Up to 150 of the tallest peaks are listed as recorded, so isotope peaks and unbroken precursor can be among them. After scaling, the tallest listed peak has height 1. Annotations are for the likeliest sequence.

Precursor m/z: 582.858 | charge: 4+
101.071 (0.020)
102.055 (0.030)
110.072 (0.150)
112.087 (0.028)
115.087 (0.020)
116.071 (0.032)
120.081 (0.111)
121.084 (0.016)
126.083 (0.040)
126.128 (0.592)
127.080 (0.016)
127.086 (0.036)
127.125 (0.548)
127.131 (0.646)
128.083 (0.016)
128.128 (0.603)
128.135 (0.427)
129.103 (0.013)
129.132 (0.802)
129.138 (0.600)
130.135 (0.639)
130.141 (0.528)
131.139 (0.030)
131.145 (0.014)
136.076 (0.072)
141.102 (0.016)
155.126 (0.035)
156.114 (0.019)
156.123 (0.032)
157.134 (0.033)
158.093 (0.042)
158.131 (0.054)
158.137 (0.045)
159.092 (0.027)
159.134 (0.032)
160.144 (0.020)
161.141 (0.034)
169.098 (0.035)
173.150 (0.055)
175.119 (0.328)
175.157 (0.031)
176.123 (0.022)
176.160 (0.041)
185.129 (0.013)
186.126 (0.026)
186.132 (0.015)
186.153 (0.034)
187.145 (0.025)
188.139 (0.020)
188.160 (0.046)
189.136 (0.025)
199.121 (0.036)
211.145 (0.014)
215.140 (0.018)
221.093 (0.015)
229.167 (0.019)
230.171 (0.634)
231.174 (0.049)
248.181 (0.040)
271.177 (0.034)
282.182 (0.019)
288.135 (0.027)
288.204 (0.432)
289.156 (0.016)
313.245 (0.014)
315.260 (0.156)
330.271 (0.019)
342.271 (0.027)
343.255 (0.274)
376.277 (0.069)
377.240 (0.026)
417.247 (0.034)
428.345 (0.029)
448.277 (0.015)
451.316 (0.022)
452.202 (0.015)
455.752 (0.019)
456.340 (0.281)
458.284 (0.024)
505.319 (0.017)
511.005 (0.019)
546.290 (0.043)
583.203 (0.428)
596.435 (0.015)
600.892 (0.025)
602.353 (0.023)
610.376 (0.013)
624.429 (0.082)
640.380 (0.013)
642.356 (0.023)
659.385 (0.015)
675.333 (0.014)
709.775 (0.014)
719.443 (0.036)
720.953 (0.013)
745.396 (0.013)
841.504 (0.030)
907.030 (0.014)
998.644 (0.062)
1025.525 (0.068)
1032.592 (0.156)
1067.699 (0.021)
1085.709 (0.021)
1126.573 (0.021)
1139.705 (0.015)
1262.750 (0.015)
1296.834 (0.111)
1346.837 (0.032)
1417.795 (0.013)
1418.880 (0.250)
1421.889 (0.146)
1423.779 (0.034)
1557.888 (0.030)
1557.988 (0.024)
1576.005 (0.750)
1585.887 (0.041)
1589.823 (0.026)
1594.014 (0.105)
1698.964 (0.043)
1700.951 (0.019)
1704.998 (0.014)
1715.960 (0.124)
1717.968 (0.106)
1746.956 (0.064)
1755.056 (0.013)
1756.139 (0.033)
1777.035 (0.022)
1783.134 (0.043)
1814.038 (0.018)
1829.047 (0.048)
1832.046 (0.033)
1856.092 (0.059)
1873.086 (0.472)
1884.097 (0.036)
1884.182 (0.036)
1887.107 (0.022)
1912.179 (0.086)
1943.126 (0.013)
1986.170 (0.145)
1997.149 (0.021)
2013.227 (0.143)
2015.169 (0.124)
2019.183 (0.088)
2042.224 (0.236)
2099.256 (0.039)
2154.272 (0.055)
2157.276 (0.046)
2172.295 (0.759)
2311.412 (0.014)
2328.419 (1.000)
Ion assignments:
  175.119 y1 +R
  288.204 y2 +I
  417.247 y3 +E
  546.290 y4 +E
  675.333 y5 +E
  1032.592 y6 +K[TMT6plex]
  1704.998 y10
  1873.086 y12 +PA
  1986.170 y13 +L
  343.255 b1 +[TMT6plex]-I
  456.340 b2 +L
  624.429 b4 +PA
  1296.834 b8
  1783.134 b10 +K[TMT6plex]E
  1912.179 b11 +E
  158.093 y1-NH3
  271.177 y2-NH3
  315.260 a1
  428.345 a2
  596.435 a4
  1884.182 a11
  2328.419 parent
  282.182 int LPA
  745.396 int K[TMT6plex]EEE
  841.504 int PALSK[TMT6plex]D
  102.055 imm(E)
  112.087 imm(R-NH3)
  230.171 intact tag
  126.128 tag reporter
  127.125 tag reporter
  127.131 tag reporter
  128.128 tag reporter
  128.135 tag reporter
  129.132 tag reporter
  129.138 tag reporter
  130.135 tag reporter
  130.141 tag reporter
  131.139 tag reporter
  131.145 tag reporter
  176.123 y1 isotope
  231.174 intact tag isotope
Putative peptide: [TMT6plex]-ILPALSK[TMT6plex]DK[TMT6plex]EEEIR, probability 99%
Molecular formula: C96[13C]12H185N22[15N]3O30 | Calculated mass: 2327.4033 Da | Bonds covered: 9 of 13 | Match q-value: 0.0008 | Taxon: Homo sapiens | Measured neutral mass: 2327.403 Da | Residues the ladder does not order: P3-A4, L5-D8

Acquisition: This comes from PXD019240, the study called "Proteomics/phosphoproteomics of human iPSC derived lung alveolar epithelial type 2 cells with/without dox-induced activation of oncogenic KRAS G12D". Sample origin: Homo sapiens. Cleaved with trypsin. Measurements were performed with Q Exactive HF-X as the instrument. Where isotope peaks gave a fragment's charge, it was converted to its singly charged m/z.